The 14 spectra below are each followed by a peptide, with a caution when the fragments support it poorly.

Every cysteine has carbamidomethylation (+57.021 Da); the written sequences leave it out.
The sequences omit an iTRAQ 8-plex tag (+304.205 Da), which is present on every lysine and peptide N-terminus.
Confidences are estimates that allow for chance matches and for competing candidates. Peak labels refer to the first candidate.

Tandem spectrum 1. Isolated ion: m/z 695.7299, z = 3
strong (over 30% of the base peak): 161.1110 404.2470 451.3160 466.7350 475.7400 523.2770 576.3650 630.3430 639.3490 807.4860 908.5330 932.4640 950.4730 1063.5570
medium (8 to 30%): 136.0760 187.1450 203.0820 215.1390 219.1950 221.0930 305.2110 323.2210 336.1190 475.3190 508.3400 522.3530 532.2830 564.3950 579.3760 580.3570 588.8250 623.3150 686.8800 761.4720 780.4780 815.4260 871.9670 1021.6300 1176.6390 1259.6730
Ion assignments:
451.32 → y1+ +K
522.35 → y2+ +A
579.38 → y3+ +G
807.49 → y5+ +IN[Deamidated]
404.25 → y5++
908.53 → y6+ +T
950.47 → b7+
1063.56 → b8+ +I
1176.64 → b9+ +I
932.46 → b7-H2O+
1259.67 → b10-H2O+
305.21 → tag ion
Candidate: DVSGDATIITIN[Deamidated]GAK with an M+1 precursor
ID confidence: 90%
Runners-up: none found

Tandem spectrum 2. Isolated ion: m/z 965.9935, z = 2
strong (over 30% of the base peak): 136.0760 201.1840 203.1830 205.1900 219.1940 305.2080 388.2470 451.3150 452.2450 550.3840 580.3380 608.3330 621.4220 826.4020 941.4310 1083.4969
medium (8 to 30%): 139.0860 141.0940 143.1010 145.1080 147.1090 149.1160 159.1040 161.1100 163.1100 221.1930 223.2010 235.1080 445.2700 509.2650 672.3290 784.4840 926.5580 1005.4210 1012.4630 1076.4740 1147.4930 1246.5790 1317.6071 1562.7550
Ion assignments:
451.32 → y1+ +K
550.38 → y2+ +V
621.42 → y3+ +A
784.48 → y4+ +Y
926.56 → y6+ +AA
452.25 → b1+ +M[Oxidation]
509.27 → b2+ +G
672.33 → b3+ +Y
1005.42 → b5+ +W[Dioxidation]D
1076.47 → b6+ +A
1147.49 → b7+ +A
445.27 → b2-CH4SO+
608.33 → b3-CH4SO+
826.40 → b4-CH4SO+
941.43 → b5-CH4SO+
1012.46 → b6-CH4SO+
1083.50 → b7-CH4SO+
136.08 → imm Y
Candidate: M[Oxidation]GYW[Dioxidation]DAAYAVK
ID confidence: 90%
Runners-up: none found

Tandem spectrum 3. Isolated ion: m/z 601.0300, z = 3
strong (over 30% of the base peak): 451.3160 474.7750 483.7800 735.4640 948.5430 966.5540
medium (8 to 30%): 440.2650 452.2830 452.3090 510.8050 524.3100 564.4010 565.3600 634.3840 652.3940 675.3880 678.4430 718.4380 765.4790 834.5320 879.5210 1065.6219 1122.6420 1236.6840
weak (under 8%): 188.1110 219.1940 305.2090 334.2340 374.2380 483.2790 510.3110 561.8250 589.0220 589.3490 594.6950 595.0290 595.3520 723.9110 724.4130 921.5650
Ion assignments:
451.32 → y1+ +K
564.40 → y2+ +I
678.44 → y3+ +N
735.46 → y4+ +G
834.53 → y5+ +V
921.57 → y6+ +S
452.28 → b1+ +F
565.36 → b2+ +L
652.39 → b3+ +S
765.48 → b4+ +L
879.52 → b5+ +N
966.55 → b6+ +S
1065.62 → b7+ +V
1122.64 → b8+ +G
1236.68 → b9+ +N
718.44 → y4-NH3+
634.38 → b3-H2O+
948.54 → b6-H2O+
594.70 → prec-H2O+++
305.21 → tag ion
595.03 → prec-H2O+++ 13C
Candidate: FLSLNSVGNIK with an M+1 precursor
ID confidence: 99%
Runners-up: none found

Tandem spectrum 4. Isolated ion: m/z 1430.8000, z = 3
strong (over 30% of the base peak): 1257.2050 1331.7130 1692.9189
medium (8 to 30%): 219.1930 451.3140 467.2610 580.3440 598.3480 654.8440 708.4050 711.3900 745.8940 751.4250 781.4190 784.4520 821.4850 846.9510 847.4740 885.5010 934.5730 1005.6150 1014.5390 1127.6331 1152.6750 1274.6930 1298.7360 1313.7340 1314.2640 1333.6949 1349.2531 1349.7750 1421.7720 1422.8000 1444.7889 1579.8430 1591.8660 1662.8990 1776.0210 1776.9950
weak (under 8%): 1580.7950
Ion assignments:
451.31 → y1+ +K
598.35 → y2+ +M[Oxidation]
784.45 → y4+ +SV
885.50 → y5+ +T
1014.54 → y6+ +E
1127.63 → y7+ +L
1274.69 → y8+ +F
1331.71 → y9+ +G
1444.79 → y10+ +I
1591.87 → y11+ +F
1662.90 → y12+ +A
1298.74 → y21++
751.43 → b4+
1421.77 → b11+
1579.84 → b13+ +SA
1692.92 → b14+ +I
580.34 → y2-H2O+
467.26 → int(PQAGL)
Candidate: FADIPNGFAALSAIPQAGLIQIIAFIGFLETSVM[Oxidation]K with an M+2 precursor
ID confidence: 90%
Runners-up: none found

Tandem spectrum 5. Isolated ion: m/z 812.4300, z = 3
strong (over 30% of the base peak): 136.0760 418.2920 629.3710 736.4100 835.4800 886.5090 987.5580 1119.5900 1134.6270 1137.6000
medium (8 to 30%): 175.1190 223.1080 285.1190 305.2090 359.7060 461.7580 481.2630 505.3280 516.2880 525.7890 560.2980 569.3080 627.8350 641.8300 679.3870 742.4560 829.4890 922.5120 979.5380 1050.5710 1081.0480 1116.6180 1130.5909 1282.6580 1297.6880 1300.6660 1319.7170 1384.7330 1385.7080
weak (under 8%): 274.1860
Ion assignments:
175.12 → y1+ +R
274.19 → y2+ +V
516.29 → y4+ +NQ
629.37 → y5+ +I
742.46 → y6+ +I
829.49 → y7+ +S
886.51 → y8+ +G
987.56 → y9+ +T
1134.63 → y10+ +F
1297.69 → y11+ +Y
1384.73 → y12+ +S
418.29 → b1+ +I
505.33 → b2+ +S
679.39 → b4+ +SS
736.41 → b5+ +G
835.48 → b6+ +V
922.51 → b7+ +S
979.54 → b8+ +G
1050.57 → b9+ +A
1137.60 → b10+ +S
1300.67 → b11+ +Y
1116.62 → y10-H2O+
1119.59 → b10-H2O+
1282.66 → b11-H2O+
136.08 → imm Y
Candidate: ISSSGVSGASYFTGSIINQVR with an M+1 precursor
ID confidence: 99%
Runners-up: none found

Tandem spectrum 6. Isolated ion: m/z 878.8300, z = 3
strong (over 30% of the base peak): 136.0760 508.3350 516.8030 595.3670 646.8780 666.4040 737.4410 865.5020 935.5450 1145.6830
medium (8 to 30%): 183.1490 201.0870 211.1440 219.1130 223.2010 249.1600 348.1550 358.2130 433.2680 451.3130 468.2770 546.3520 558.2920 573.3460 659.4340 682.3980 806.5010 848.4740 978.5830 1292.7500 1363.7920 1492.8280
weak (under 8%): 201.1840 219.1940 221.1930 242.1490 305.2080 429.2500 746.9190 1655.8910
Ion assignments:
451.31 → y1+ +K
508.34 → y2+ +G
595.37 → y3+ +S
666.40 → y4+ +A
737.44 → y5+ +A
865.50 → y6+ +Q
978.58 → y7+ +I
433.27 → b1+ +Q
546.35 → b2+ +I
659.43 → b3+ +L
806.50 → b4+ +F
935.55 → b5+ +E
1145.68 → b7+ +PL
1292.75 → b8+ +F
1363.79 → b9+ +A
1492.83 → b10+ +E
1655.89 → b11+ +Y
848.47 → y6-NH3+
183.15 → int(PL-CO)
201.09 → int(AE)
211.14 → int(PL)
219.11 → int(FA)
242.15 → int(IQ)
348.16 → int(FAE)
358.21 → int(PLF)
429.25 → int(PLFA)
558.29 → int(PLFAE)
136.08 → imm Y
305.21 → tag ion
Candidate: QILFEPLFAEYIQAASGK with an M+1 precursor
ID confidence: 99%
Runners-up: none found

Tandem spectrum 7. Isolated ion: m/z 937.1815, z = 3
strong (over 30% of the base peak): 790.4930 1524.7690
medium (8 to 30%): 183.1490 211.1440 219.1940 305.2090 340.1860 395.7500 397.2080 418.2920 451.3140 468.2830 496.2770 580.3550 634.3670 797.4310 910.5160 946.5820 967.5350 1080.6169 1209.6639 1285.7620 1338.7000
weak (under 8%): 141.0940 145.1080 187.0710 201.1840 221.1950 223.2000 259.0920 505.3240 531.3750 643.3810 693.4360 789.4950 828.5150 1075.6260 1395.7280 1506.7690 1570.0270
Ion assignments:
451.31 → y1+ +K
580.36 → y2+ +E
693.44 → y3+ +I
790.49 → y4+ +P
395.75 → y4++
946.58 → y6+ +GV
1075.63 → y7+ +E
1285.76 → y9+ +PL
643.38 → y9++
505.32 → b2+ +SL
634.37 → b3+ +E
797.43 → b4+ +Y
910.52 → b5+ +I
967.54 → b6+ +G
1080.62 → b7+ +L
1209.66 → b8+ +E
1338.70 → b9+ +E
1395.73 → b10+ +G
1524.77 → b11+ +Q[Deamidated]
1506.77 → b11-H2O+
183.15 → int(PL-CO)
187.07 → int(EG)
211.14 → int(PL)
259.09 → int(EE)
340.19 → int(Q[Deamidated]PL)
397.21 → int(GQ[Deamidated]PL)
496.28 → int(PLEGV)
305.21 → tag ion
Candidate: SLEYIGLEEGQ[Deamidated]PLEGVPIEK
ID confidence: 75%
Runners-up: SLEYIGLEEGQPLEGVPIEK with an M+1 precursor 15%
The extra dalton could be deamidation or an isotope peak.

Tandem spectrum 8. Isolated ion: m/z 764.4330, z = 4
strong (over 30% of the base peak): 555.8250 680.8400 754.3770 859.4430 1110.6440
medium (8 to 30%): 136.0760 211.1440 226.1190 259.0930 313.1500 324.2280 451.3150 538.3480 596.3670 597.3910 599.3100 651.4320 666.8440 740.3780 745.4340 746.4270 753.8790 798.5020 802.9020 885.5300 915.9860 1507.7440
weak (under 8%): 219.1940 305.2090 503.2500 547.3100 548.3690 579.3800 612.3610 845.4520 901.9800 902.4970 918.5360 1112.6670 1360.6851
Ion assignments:
451.32 → y1+ +K
538.35 → y2+ +S
651.43 → y3+ +L
798.50 → y4+ +F
885.53 → y5+ +S
1110.64 → y7+ +PQ
555.83 → y7++
612.36 → y8++ +I
599.31 → b9++
1360.69 → b10+ +Y
680.84 → b10++
1507.74 → b11+ +F
754.38 → b11++
802.90 → b12++ +P
859.44 → b13++ +L
915.99 → b14++ +L
547.31 → y7-NH3++
211.14 → int(PL)
226.12 → int(PQ)
313.15 → int(PQS)
324.23 → int(PLL)
136.08 → imm Y
305.21 → tag ion
Candidate: IQAHGAEN[Deamidated]AYFPLLIPQSFLSK with an M+1 precursor
ID confidence: 75%
Runners-up: IQ[Deamidated]AHGAENAYFPLLIPQSFLSK with an M+1 precursor 15%

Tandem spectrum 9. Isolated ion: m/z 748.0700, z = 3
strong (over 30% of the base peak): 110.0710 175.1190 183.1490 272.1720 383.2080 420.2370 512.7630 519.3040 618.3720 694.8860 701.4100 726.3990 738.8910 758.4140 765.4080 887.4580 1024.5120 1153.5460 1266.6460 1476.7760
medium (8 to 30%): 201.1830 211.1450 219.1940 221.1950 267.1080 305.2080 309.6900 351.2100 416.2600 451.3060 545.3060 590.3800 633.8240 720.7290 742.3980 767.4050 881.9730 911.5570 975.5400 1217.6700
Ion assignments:
175.12 → y1+ +R
416.26 → y3+ +LQ
545.31 → y4+ +E
758.41 → y6+ +NV
887.46 → y7+ +E
1024.51 → y8+ +H
512.76 → y8++
1153.55 → y9+ +E
1266.65 → y10+ +I
633.82 → y10++
1476.78 → y12+ +PL
738.89 → y12++
420.24 → b1+ +D
519.30 → b2+ +V
618.37 → b3+ +V
765.41 → b4+ +M[Oxidation]
975.54 → b6+ +PL
1217.67 → b8+ +IE
742.40 → b10++ +HE
701.41 → b4-CH4SO+
590.38 → a3+
726.40 → prec-CH4SO+++
183.15 → int(PL-CO)
211.15 → int(PL)
267.11 → int(EH)
110.07 → imm H
Candidate: DVVM[Oxidation]PLIEHENVELQR with an M+1 precursor
ID confidence: 99%
Runners-up: none found

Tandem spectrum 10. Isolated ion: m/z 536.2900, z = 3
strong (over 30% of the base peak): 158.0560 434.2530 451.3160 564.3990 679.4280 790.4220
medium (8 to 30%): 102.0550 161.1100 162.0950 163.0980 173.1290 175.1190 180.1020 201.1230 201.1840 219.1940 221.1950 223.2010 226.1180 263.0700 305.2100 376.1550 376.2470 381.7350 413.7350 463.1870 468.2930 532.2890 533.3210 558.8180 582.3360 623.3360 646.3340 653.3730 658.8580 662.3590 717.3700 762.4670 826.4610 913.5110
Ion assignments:
175.12 → y1+ +R
532.29 → y4+ +PIM[Oxidation]
646.33 → y5+ +N
717.37 → y6+ +A
434.25 → b1+ +E
533.32 → b2+ +V
662.36 → b3+ +E
790.42 → b4+ +Q
468.29 → y4-CH4SO+
582.34 → y5-CH4SO+
653.37 → y6-CH4SO+
102.06 → imm E
305.21 → tag ion
Candidate: EVEQVANPIM[Oxidation]R with an M+1 precursor
ID confidence: 95%
Runners-up: none found

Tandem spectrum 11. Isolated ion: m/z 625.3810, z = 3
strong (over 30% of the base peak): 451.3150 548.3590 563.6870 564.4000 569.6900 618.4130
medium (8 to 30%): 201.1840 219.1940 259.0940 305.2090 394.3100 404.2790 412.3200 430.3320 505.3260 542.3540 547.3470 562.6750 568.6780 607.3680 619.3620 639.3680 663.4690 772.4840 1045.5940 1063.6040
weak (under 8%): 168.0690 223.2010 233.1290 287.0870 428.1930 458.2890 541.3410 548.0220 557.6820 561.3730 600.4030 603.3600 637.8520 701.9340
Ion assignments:
451.32 → y1+ +K
564.40 → y2+ +L
663.47 → y3+ +V
404.28 → b1+ +V
505.33 → b2+ +T
618.41 → b3+ +L
772.48 → b5+ +PG
1063.60 → b8+ +FGS
619.36 → y9-H2O++
600.40 → b3-H2O+
1045.59 → b8-H2O+
305.21 → tag ion
Candidate: VTLPGFGSFVLK with an M+1 precursor
ID confidence: 99%
Runners-up: none found

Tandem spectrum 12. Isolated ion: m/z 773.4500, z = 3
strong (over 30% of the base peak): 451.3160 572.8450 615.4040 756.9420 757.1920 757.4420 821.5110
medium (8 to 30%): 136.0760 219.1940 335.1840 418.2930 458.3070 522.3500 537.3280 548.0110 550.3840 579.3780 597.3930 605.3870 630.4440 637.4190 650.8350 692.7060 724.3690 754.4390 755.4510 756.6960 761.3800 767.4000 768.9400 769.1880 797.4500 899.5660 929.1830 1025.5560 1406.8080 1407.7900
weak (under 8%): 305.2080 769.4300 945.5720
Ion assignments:
451.32 → y1+ +K
550.38 → y2+ +V
637.42 → y3+ +S
797.45 → y4+ +C
1025.56 → y6+ +DL
418.29 → b1+ +I
630.44 → b3+ +LV
1406.81 → b10+
Candidate: ILVDTLNAFDLCSVK with an M+2 precursor
ID confidence: 99%
Runners-up: none found

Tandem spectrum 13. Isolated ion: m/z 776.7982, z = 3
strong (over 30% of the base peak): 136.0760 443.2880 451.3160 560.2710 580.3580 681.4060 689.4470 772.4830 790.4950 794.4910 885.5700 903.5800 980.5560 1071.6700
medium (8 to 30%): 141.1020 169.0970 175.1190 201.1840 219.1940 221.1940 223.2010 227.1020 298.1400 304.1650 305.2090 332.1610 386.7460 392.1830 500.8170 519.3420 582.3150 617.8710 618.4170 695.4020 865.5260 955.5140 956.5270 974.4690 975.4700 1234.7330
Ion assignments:
451.32 → y1+ +K
580.36 → y2+ +E
681.41 → y3+ +T
794.49 → y4+ +L
865.53 → y5+ +A
980.56 → y6+ +N[Deamidated]
519.34 → b2+ +TL
618.42 → b3+ +V
689.45 → b4+ +A
790.50 → b5+ +T
903.58 → b6+ +L
1071.67 → b8+ +PA
1234.73 → b9+ +Y
772.48 → b5-H2O+
885.57 → b6-H2O+
141.10 → int(PA-CO)
169.10 → int(PA)
332.16 → int(PAY)
392.18 → int(YLN[Deamidated])
560.27 → int(PAYLN[Deamidated])
136.08 → imm Y
305.21 → tag ion
Candidate: TLVATLPAYLN[Deamidated]ALTEK with an M+1 precursor
ID confidence: 80%
Runners-up: TLVATLPAYLNALTEK with an M+2 precursor 10%
The extra dalton could be deamidation or an isotope peak.

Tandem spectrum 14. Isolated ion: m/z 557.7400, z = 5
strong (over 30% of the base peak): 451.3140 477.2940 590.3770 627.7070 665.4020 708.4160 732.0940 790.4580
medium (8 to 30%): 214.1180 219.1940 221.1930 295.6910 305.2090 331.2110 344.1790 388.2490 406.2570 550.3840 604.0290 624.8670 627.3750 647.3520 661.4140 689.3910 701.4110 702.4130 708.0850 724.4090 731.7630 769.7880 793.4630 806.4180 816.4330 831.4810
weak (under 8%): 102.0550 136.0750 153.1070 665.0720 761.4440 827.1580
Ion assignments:
451.31 → y1+ +K
701.41 → y3+ +SY
816.43 → y4+ +D
624.87 → y5++ +K
689.39 → y6++ +E
604.03 → y7+++ +K
627.71 → y8+++ +A
665.40 → y9+++ +I
708.42 → y10+++ +E
732.09 → y11+++ +A
769.79 → y12+++ +L
793.46 → y13+++ +A
406.26 → b1+ +T
477.29 → b2+ +A
590.38 → b3+ +L
661.41 → b4+ +A
790.46 → b5+ +E
102.06 → imm E
136.08 → imm Y
305.21 → tag ion
702.41 → y3+ 13C
Candidate: TALAEIAKEKDSYK with an M+1 precursor
ID confidence: 99%
Runners-up: none found

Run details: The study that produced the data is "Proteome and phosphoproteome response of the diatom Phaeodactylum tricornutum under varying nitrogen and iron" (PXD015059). The analysed material came from Phaeodactylum tricornutum. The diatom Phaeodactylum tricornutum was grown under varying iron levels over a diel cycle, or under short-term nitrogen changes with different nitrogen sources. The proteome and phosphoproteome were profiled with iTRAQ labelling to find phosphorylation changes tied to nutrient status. Trypsin digestion, iTRAQ 8-plex labelling, fractionation, IMAC phosphopeptide enrichment for phospho runs, LC-MS/MS on LTQ Orbitrap Velos or Velos Pro. The protease here was trypsin. Instrument | LTQ Orbitrap Velos.